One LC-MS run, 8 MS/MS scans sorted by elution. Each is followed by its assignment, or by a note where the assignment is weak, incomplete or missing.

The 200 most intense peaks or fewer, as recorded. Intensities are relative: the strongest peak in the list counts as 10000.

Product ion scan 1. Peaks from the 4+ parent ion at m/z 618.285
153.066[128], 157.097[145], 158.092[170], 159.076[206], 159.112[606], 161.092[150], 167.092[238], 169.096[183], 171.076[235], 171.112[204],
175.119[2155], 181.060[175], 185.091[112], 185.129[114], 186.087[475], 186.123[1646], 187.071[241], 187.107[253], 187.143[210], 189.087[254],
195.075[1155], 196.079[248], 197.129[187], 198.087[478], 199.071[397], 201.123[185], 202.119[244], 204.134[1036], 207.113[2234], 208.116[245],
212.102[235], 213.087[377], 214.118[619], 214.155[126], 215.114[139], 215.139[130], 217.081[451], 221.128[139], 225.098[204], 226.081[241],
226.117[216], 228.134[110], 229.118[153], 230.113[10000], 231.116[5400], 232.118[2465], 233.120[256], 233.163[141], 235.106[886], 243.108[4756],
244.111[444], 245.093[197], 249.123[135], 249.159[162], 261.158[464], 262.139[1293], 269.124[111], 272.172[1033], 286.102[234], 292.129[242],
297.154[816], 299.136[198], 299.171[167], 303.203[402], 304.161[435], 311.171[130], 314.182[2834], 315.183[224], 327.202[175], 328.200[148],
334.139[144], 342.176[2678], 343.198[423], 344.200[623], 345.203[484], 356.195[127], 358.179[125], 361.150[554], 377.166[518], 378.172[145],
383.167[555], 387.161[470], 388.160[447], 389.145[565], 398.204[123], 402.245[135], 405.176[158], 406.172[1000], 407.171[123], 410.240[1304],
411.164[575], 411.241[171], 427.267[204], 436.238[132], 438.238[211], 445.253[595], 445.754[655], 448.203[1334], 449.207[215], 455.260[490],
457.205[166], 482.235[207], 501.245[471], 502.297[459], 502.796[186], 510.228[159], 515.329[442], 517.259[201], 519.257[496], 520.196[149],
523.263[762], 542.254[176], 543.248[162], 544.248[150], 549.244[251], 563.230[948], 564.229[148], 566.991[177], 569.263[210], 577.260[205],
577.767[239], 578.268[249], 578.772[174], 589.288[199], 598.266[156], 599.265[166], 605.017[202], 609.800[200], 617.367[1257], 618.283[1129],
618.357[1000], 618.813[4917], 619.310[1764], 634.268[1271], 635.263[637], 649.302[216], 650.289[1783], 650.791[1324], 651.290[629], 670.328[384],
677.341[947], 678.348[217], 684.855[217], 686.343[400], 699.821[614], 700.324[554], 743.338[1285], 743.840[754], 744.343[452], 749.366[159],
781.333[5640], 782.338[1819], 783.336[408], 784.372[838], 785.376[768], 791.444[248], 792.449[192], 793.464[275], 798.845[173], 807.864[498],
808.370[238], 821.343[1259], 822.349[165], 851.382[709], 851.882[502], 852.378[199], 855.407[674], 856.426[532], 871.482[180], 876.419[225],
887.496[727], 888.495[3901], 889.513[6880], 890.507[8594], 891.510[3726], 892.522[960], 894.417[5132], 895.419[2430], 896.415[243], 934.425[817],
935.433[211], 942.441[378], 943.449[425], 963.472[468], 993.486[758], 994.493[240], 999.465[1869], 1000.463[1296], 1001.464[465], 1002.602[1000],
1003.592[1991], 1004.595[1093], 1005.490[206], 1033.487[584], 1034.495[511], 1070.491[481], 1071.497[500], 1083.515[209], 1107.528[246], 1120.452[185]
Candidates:
  QNYIFTSESVSEGHPDKVC[Carbamidomethyl]DR with an M+2 precursor: 99%
PTMs: carbamidomethylation on C19
Monoisotopic mass: 2467.1074 Da
Bond coverage: 12 of 20
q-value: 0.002
Annotation:
175.119  y1
549.244  y4
677.341  y5
1083.515  y9
542.254  y9(2+)
650.289  y11(2+)
699.821  y12(2+)
743.338  y13(2+)
807.864  y14(2+)
851.382  y15(2+)
243.108  b2
406.172  b3
519.257  b4
1070.491  b9
158.092  y1-NH3
217.081  y3-NH3(2+)
598.266  y10-NH3(2+)
798.845  y14-H2O(2+)
225.098  b2-H2O
226.081  b2-NH3
389.145  b3-NH3
501.245  b4-H2O
649.302  b5-NH3
749.366  b6-H2O
781.333  b14-H2O(2+)
215.114  a2
244.111  b2 isotope
407.171  b3 isotope
650.791  y11(2+) isotope
651.290  y11(2+) 2nd isotope
678.348  y5 isotope
700.324  y12(2+) isotope
743.840  y13(2+) isotope
744.343  y13(2+) 2nd isotope
808.370  y14(2+) isotope
851.882  y15(2+) isotope
852.378  y15(2+) 2nd isotope
1071.497  b9 isotope

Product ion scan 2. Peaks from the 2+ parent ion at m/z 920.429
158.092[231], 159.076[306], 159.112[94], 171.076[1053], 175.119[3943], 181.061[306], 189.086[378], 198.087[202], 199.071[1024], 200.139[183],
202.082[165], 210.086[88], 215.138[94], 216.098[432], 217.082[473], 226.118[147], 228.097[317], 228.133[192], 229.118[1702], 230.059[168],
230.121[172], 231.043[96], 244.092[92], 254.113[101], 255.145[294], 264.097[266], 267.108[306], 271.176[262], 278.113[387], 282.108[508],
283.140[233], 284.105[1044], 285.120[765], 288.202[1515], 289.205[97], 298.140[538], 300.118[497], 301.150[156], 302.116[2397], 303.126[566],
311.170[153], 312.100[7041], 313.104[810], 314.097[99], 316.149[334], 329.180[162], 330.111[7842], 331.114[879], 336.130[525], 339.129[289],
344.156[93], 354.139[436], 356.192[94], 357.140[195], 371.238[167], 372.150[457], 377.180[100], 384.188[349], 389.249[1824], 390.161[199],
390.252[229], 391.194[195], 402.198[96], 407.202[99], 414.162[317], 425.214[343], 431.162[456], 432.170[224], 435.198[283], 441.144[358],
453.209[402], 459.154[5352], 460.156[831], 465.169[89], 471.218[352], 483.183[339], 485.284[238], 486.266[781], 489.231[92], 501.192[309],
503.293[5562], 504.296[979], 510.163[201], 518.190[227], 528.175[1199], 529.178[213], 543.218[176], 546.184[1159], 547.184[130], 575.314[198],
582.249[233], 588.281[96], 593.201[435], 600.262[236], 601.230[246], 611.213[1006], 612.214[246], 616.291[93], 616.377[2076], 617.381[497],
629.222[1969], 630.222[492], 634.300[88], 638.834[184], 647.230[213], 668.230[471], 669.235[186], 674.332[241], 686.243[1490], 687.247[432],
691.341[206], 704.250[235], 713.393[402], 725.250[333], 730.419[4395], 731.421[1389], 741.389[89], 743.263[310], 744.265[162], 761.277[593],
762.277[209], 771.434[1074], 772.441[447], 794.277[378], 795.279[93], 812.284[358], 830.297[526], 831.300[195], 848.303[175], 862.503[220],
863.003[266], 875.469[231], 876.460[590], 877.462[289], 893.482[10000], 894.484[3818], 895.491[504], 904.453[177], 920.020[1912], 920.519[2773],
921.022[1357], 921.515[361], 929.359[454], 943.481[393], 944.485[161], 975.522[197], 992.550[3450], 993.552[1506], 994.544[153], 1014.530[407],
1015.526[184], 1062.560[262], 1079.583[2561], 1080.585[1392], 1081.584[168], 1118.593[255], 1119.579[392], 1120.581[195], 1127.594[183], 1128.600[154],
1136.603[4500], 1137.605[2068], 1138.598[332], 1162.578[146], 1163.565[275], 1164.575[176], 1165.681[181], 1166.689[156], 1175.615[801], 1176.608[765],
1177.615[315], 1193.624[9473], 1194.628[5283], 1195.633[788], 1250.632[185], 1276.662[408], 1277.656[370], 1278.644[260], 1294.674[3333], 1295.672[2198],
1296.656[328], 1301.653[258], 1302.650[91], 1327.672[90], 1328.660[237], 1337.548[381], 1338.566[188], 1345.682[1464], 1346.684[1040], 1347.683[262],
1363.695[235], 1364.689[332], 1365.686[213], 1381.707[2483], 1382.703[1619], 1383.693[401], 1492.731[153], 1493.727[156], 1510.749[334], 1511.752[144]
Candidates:
  C[Pyro-carbamidomethyl]SVESTGGSVYNINTIR: 70%
Annotation:
175.119  y1
288.202  y2
389.249  y3
503.293  y4
616.377  y5
730.419  y6
893.482  y7
992.550  y8
1079.583  y9
1136.603  y10
1193.624  y11
1294.674  y12
1381.707  y13
1510.749  y14
231.043  b2
330.111  b3
459.154  b4
546.184  b5
647.230  b6
704.250  b7
761.277  b8
848.303  b9
158.092  y1-NH3
271.176  y2-NH3
371.238  y3-H2O
485.284  y4-H2O
486.266  y4-NH3
713.393  y6-NH3
875.469  y7-H2O
876.460  y7-NH3
975.522  y8-NH3
1062.560  y9-NH3
1118.593  y10-H2O
1119.579  y10-NH3
1175.615  y11-H2O
1276.662  y12-H2O
638.834  y12-H2O(2+)
1363.695  y13-H2O
1364.689  y13-NH3
1492.731  y14-H2O
1493.727  y14-NH3
312.100  b3-H2O
441.144  b4-H2O
528.175  b5-H2O
629.222  b6-H2O
686.243  b7-H2O
743.263  b8-H2O
830.297  b9-H2O
929.359  b10-H2O
302.116  a3
431.162  a4
518.190  a5
159.076  internal-TG
171.076  internal-ST-H2O
189.086  internal-ST
198.087  internal-NT-H2O
199.071  internal-ES-H2O
200.139  internal-NI-CO
202.082  internal-GGS
215.138  internal-TI
216.098  internal-NT
217.082  internal-ES
228.133  internal-NI
229.118  internal-VE
278.113  internal-YN
298.140  internal-SVE-H2O
301.150  internal-GGSV
311.170  internal-INT-H2O
316.149  internal-SVE
329.180  internal-INT
377.180  internal-VYN
391.194  internal-YNI
230.121  internal-VE isotope
289.205  y2 isotope
313.104  b3-H2O isotope
331.114  b3 isotope
390.252  y3 isotope
460.156  b4 isotope
504.296  y4 isotope
529.178  b5-H2O isotope
547.184  b5 isotope
617.381  y5 isotope
630.222  b6-H2O isotope
687.247  b7-H2O isotope
731.421  y6 isotope
744.265  b8-H2O isotope
762.277  b8 isotope
831.300  b9-H2O isotope
877.462  y7-NH3 isotope
894.484  y7 isotope
895.491  y7 2nd isotope
993.552  y8 isotope
1080.585  y9 isotope
1081.584  y9 2nd isotope
1120.581  y10-NH3 isotope
1137.605  y10 isotope
1176.608  y11-H2O isotope
1177.615  y11-H2O 2nd isotope
1194.628  y11 isotope
1195.633  y11 2nd isotope
1277.656  y12-H2O isotope
1295.672  y12 isotope
1365.686  y13-NH3 isotope
1382.703  y13 isotope
1511.752  y14 isotope

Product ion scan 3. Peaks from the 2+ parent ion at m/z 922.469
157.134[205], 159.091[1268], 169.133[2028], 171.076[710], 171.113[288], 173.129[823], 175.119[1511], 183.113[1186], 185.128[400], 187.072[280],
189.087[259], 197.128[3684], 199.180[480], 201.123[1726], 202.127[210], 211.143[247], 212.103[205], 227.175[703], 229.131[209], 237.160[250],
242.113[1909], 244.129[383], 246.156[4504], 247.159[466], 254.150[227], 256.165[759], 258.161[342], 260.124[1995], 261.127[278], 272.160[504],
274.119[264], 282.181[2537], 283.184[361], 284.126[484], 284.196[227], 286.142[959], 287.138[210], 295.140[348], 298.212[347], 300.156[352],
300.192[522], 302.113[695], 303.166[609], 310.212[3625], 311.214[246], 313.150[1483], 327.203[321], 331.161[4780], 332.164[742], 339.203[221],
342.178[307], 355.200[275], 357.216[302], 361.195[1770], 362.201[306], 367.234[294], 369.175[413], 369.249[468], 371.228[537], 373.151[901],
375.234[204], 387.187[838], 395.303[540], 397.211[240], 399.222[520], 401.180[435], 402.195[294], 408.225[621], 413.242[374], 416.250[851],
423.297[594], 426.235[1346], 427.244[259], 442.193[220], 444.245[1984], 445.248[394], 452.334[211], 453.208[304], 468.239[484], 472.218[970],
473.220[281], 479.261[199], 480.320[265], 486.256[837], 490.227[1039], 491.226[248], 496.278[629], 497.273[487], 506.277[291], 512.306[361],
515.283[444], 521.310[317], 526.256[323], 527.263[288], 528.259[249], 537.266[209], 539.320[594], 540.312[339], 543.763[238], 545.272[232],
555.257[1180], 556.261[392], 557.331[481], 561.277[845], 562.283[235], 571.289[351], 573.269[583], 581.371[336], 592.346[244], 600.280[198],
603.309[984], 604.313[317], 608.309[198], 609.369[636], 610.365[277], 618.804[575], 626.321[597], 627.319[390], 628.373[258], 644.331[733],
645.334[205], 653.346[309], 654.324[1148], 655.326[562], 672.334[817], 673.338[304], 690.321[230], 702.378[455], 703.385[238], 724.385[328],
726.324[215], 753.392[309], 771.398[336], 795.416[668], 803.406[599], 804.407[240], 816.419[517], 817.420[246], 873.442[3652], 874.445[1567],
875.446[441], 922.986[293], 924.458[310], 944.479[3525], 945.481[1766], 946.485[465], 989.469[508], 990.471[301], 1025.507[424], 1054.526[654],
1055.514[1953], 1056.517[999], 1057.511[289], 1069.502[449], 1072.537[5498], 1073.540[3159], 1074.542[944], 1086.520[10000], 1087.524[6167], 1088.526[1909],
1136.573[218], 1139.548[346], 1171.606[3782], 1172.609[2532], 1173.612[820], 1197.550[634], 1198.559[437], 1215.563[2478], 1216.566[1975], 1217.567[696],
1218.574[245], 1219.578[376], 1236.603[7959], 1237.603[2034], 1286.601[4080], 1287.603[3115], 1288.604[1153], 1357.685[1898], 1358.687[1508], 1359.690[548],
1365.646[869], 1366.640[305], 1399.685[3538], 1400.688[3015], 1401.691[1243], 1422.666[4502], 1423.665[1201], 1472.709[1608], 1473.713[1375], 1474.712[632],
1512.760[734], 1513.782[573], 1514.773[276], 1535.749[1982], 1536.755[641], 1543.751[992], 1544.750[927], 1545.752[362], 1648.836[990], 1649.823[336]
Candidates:
  VTVADWVQAGNVIEDAR with an M+1 precursor: 99%
PTMs: none
Monoisotopic mass: 1841.9272 Da
Bond coverage: 14 of 16
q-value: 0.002
Annotation:
175.119  y1
246.156  y2
490.227  y4
603.309  y5
702.378  y6
816.419  y7
873.442  y8
944.479  y9
1072.537  y10
1171.606  y11
1357.685  y12
1472.709  y13
1543.751  y14
201.123  b2
300.192  b3
371.228  b4
486.256  b5
672.334  b6
771.398  b7
229.131  y2-NH3
472.218  y4-H2O
1054.526  y10-H2O
1055.514  y10-NH3
528.259  y10-NH3(2+)
183.113  b2-H2O
282.181  b3-H2O
654.324  b6-H2O
753.392  b7-H2O
173.129  a2
254.150  internal-TVA-H2O
272.160  internal-TVA
286.142  internal-VAD
327.203  internal-NVI
342.178  internal-AGNV
373.151  internal-ADW
387.187  internal-TVAD
401.180  internal-DWV
159.091  imm(W)
202.127  b2 isotope
247.159  y2 isotope
283.184  b3-H2O isotope
473.220  y4-H2O isotope
491.226  y4 isotope
604.313  y5 isotope
655.326  b6-H2O isotope
673.338  b6 isotope
703.385  y6 isotope
817.420  y7 isotope
874.445  y8 isotope
875.446  y8 2nd isotope
945.481  y9 isotope
946.485  y9 2nd isotope
1056.517  y10-NH3 isotope
1057.511  y10-NH3 2nd isotope
1073.540  y10 isotope
1074.542  y10 2nd isotope
1172.609  y11 isotope
1173.612  y11 2nd isotope
1358.687  y12 isotope
1359.690  y12 2nd isotope
1473.713  y13 isotope
1474.712  y13 2nd isotope
1544.750  y14 isotope
1545.752  y14 2nd isotope

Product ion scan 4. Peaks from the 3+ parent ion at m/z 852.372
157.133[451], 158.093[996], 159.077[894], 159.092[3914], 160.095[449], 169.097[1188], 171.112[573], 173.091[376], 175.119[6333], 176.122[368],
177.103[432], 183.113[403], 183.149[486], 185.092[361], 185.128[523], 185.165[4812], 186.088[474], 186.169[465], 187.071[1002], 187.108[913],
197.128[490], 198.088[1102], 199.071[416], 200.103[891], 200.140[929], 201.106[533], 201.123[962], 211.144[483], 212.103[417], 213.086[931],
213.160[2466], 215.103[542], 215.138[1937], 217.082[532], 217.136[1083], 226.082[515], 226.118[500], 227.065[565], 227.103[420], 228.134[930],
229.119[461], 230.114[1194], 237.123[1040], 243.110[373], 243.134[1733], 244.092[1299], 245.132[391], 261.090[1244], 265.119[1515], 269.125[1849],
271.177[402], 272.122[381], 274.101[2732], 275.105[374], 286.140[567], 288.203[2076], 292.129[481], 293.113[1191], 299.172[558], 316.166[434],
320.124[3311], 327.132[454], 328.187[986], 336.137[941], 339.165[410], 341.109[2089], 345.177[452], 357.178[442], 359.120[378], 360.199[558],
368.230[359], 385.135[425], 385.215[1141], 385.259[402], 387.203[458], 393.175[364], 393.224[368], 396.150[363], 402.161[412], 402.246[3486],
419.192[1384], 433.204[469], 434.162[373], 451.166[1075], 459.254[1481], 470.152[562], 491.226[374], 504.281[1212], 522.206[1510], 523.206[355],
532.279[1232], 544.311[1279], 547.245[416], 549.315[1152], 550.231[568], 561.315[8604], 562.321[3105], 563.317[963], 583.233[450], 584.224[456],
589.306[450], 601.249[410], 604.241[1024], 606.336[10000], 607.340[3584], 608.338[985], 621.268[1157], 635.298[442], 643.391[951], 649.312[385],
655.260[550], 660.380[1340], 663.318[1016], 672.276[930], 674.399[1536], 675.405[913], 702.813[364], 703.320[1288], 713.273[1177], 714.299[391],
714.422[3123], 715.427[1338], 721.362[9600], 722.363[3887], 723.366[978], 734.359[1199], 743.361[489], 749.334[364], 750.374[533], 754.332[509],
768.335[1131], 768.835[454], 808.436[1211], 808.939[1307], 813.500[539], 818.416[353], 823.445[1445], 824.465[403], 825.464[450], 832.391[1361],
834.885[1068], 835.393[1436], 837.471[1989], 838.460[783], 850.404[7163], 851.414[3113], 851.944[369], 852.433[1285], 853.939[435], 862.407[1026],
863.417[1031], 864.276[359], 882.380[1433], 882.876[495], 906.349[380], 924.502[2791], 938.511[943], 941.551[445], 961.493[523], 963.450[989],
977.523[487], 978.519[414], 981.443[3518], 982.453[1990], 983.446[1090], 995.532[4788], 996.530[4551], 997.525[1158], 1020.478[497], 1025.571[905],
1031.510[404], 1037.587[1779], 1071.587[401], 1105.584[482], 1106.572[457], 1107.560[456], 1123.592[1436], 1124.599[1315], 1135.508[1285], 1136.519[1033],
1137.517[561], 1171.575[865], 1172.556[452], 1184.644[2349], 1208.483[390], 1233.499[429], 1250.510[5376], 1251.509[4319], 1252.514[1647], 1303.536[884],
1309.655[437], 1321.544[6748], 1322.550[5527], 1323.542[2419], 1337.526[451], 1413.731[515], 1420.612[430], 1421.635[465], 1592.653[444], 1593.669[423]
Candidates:
  VIDGFMAQTGDVAN[Ammonia-loss]GDMEDGFNIR: 70%
Annotation:
175.119  y1
288.203  y2
402.246  y3
549.315  y4
606.336  y5
721.362  y6
850.404  y7
981.443  y8
491.226  y8(2+)
1250.510  y11
1321.544  y12
1420.612  y13
1592.653  y15
213.160  b2
328.187  b3
532.279  b5
663.318  b6
734.359  b7
862.407  b8
963.450  b9
1020.478  b10
1135.508  b11
158.093  y1-NH3
271.177  y2-NH3
589.306  y5-NH3
832.391  y7-H2O
1303.536  y12-H2O
185.165  a2
504.281  a5
159.077  internal-TG
171.112  internal-VA
187.108  internal-DV-CO
200.103  internal-AQ
200.140  internal-NI-CO
201.123  internal-ID-CO
212.103  internal-QT-H2O
215.103  internal-DV
226.082  internal-AN[Ammonia-loss]G
228.134  internal-NI
229.119  internal-ID
230.114  internal-QT
261.090  internal-ME
272.122  internal-GDV
274.101  internal-TGD
286.140  internal-IDG
320.124  internal-DGF
336.137  internal-GFM
341.109  internal-AN[Ammonia-loss]GD
402.161  internal-QTGD
451.166  internal-DGFM
176.122  y1 isotope
186.169  a2 isotope
275.105  internal-TGD isotope
607.340  y5 isotope
608.338  y5 2nd isotope
722.363  y6 isotope
723.366  y6 2nd isotope
851.414  y7 isotope
863.417  b8 isotope
982.453  y8 isotope
1136.519  b11 isotope
1137.517  b11 2nd isotope
1251.509  y11 isotope
1252.514  y11 2nd isotope
1322.550  y12 isotope
1323.542  y12 2nd isotope
1593.669  y15 isotope

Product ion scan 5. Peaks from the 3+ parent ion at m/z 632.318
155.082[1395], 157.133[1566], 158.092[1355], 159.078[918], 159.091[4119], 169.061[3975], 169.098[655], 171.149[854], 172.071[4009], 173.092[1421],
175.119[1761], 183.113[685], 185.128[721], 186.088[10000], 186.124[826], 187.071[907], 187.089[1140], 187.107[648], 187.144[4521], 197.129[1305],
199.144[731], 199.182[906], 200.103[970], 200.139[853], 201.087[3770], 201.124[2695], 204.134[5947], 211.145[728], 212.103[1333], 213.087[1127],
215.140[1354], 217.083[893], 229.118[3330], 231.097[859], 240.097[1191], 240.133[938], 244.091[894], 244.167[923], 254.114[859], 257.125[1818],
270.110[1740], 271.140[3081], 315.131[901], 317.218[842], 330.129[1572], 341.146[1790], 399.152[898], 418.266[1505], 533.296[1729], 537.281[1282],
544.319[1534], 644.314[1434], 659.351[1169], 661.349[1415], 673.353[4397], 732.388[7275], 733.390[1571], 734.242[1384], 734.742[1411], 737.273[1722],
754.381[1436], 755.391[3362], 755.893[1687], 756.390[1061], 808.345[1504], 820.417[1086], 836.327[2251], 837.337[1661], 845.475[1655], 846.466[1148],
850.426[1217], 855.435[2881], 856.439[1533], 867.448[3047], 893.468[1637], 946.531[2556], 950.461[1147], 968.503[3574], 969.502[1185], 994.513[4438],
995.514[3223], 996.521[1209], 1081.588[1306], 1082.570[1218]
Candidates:
  ANAEAEEVLTLAQDTLGK and a sodium ion in place of a proton (+21.982 Da), position not fixed by the fragments: 90%
Annotation:
204.134  y2
317.218  y3
418.266  y4
533.296  y5
661.349  y6
732.388  y7
845.475  y8
946.531  y9
755.391  y14(2+)
855.435  y16(2+)
186.088  b2
257.125  b3
737.273  b7
186.124  y2-H2O
187.107  y2-NH3
201.124  y4-NH3(2+)
169.061  b2-NH3
240.097  b3-NH3
158.092  a2
315.131  internal-NAE
187.089  b2 isotope
733.390  y7 isotope
755.893  y14(2+) isotope
756.390  y14(2+) 2nd isotope

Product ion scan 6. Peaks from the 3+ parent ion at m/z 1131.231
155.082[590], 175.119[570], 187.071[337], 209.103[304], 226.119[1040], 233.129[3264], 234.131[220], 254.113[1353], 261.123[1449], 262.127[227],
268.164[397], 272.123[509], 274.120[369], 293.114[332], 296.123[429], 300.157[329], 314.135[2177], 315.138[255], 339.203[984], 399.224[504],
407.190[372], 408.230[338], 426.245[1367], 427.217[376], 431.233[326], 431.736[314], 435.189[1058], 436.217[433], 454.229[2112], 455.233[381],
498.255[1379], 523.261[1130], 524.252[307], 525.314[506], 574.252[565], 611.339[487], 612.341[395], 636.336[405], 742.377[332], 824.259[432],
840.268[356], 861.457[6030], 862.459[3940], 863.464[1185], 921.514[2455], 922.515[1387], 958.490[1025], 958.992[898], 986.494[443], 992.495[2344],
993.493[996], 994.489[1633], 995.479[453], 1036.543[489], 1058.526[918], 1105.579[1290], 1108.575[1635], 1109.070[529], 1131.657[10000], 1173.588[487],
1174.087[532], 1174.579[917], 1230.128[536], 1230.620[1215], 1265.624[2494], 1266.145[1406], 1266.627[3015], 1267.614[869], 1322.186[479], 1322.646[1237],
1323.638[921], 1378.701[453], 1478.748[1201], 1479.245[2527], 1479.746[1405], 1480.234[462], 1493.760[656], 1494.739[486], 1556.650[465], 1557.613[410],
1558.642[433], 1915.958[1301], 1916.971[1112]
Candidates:
  SSPYPTDIALMVEAPIFHVNGDDPEAVVHAAK with an M+1 precursor: 90%
PTMs: none
Monoisotopic mass: 3389.6602 Da
Bond coverage: 13 of 31
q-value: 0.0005
Annotation:
426.245  y4
525.314  y5
921.514  y9
1036.543  y10
1322.646  y13
1915.958  y18
958.490  y18(2+)
1058.526  y20(2+)
1173.588  y22(2+)
1230.128  y23(2+)
1265.624  y24(2+)
1322.186  y25(2+)
1478.748  y28(2+)
272.123  b3
435.189  b4
254.113  b3-H2O
407.190  a4
296.123  internal-PTD-H2O
300.157  internal-DIA
314.135  internal-PTD
399.224  internal-EAVV
427.217  internal-PTDI
498.255  internal-PTDIA
574.252  internal-PYPTD
611.339  internal-PTDIAL
315.138  internal-PTD isotope
612.341  internal-PTDIAL isotope
922.515  y9 isotope
958.992  y18(2+) isotope
1174.087  y22(2+) isotope
1174.579  y22(2+) 2nd isotope
1230.620  y23(2+) isotope
1323.638  y13 isotope
1479.245  y28(2+) isotope
1479.746  y28(2+) 2nd isotope
1916.971  y18 isotope

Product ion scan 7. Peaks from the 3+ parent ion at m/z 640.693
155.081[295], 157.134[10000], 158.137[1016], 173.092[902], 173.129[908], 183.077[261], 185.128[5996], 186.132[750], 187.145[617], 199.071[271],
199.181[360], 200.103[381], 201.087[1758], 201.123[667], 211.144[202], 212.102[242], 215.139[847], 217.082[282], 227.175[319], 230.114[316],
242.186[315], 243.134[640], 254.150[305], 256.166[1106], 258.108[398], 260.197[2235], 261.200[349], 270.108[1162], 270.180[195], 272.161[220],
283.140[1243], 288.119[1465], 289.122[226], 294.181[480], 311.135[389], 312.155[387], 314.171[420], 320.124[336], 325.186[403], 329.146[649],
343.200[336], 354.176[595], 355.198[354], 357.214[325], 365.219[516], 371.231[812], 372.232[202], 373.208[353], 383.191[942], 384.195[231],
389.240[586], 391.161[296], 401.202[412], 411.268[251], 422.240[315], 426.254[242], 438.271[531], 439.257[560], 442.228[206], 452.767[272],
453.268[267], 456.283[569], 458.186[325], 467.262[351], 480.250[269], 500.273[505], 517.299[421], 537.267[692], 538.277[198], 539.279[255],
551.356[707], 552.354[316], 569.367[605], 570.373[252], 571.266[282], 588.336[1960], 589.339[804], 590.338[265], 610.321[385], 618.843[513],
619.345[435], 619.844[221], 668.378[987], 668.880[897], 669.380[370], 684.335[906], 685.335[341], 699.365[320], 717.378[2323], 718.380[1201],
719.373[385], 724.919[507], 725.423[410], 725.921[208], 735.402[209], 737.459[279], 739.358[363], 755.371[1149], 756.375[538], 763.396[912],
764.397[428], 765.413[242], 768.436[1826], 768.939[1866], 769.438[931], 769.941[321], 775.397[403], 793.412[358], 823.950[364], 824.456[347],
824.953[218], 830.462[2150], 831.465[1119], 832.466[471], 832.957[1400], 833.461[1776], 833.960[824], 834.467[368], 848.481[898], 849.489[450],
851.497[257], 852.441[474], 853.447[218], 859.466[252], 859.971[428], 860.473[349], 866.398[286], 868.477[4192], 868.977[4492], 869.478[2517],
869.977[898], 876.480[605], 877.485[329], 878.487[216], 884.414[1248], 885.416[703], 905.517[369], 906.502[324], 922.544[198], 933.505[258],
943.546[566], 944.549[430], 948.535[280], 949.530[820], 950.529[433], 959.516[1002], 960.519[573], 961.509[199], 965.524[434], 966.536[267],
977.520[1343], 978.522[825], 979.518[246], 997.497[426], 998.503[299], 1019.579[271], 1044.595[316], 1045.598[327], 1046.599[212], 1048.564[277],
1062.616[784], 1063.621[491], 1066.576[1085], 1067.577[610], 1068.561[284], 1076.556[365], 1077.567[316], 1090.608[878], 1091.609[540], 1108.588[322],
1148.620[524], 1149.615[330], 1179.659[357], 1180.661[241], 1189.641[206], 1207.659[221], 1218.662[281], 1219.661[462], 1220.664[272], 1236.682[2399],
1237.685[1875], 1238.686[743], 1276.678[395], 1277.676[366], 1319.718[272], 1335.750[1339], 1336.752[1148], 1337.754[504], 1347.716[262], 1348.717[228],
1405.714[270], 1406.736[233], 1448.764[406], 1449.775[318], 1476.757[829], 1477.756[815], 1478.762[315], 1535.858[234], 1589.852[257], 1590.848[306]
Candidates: not identified

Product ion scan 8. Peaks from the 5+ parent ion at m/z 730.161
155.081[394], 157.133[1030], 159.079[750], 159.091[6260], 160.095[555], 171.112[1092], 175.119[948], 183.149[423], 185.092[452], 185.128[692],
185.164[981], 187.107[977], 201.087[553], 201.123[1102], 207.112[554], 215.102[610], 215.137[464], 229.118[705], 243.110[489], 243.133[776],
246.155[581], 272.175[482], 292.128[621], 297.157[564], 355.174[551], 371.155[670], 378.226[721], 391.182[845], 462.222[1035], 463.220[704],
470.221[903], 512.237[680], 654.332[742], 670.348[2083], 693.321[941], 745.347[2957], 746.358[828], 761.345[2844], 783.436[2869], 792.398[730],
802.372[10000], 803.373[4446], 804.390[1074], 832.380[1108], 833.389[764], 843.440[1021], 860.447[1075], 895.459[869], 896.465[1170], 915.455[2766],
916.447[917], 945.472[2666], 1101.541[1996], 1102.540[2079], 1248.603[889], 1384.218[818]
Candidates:
  LGASVQNIPGSEVYQALSSGAIDGTEWIGPWADEK with an M+1 precursor: 90%
PTMs: none
Monoisotopic mass: 3644.7635 Da
Bond coverage: 10 of 34
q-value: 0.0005
Annotation:
391.182  y3
462.222  y4
745.347  y6
802.372  y7
915.455  y8
1101.541  y9
916.447  y17(2+)
171.112  b2
670.348  b7
783.436  b8
155.081  internal-PG
157.133  internal-AL-CO
185.128  internal-AL
187.107  internal-SV
201.123  internal-LS
229.118  internal-EV
243.110  internal-QN
292.128  internal-YQ
355.174  internal-PWA
371.155  internal-PGSE
470.221  internal-PGSEV
159.091  imm(W)
160.095  imm(W) isotope
803.373  y7 isotope
1102.540  y9 isotope

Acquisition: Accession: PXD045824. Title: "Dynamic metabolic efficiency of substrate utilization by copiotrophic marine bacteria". Organisms in this study: Alteromonas macleodii and Ruegeria pomeroyi DSS-3. Sample details: strain: DSS-3; material: cells; medium: acetate. Digestion of the proteins employed trypsin. The instrument used was Orbitrap Fusion.